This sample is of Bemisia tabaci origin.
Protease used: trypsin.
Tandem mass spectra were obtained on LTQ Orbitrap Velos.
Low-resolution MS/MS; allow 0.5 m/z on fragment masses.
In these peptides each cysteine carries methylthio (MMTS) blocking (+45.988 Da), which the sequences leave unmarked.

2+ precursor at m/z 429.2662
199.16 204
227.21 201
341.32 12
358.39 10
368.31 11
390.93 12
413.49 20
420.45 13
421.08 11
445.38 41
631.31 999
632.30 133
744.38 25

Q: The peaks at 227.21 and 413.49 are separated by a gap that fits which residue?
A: That is a gap of 186.28, so it matches tryptophan (W) (residue mass 186.08).

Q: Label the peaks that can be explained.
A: [(445.38, "y4"), (631.31, "y5 +W"), (744.38, "y6 +I"), (227.21, "b2 +II"), (413.49, "b3 +W"), (199.16, "a2"), (632.30, "y5 isotope")]

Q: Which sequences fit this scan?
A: IIWANIK
Reliability: 99%

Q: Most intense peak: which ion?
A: m/z 631.31 is y5: the last 5 residues (WANIK), charge 1+.

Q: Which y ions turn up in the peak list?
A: y4, y5 and y6.